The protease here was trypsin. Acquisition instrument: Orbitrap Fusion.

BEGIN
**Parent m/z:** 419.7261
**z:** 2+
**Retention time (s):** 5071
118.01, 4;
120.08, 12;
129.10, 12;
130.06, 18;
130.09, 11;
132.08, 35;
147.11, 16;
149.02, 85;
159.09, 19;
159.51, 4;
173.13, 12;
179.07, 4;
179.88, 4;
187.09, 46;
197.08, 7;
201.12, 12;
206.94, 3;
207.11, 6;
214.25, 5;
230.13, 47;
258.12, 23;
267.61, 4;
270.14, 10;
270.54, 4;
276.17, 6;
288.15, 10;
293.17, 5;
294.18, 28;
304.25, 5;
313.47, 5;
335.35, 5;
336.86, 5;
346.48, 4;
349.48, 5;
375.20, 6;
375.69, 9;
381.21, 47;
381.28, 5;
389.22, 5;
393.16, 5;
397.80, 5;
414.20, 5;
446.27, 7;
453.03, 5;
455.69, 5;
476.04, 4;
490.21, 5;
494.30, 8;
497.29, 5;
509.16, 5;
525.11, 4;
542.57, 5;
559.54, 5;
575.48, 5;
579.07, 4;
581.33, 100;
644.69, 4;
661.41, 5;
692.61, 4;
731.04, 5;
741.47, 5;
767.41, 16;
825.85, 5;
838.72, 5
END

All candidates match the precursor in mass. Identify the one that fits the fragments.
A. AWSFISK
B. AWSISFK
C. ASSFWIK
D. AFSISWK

Chosen: B (AWSISFK). Matched b and y ions stand at 5 for A, 7 for B, 3 for C and 2 for D.

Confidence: confident, 99%
What each peak is: 120.08 (F immonium) | 129.10 (y1-H2O) | 130.09 (y1-NH3) | 147.11 (y1) | 159.09 (W immonium) | 173.13 (internal SI-CO) | 201.12 (internal SI) | 230.13 (a2) | 258.12 (b2) | 270.14 (internal SIS-H2O) | 276.17 (y2-H2O) | 288.15 (internal SIS) | 294.18 (y2) | 375.20 (y6-H2O++) | 375.69 (y6-NH3++) | 381.21 (y3) | 494.30 (y4) | 581.33 (y5) | 767.41 (y6)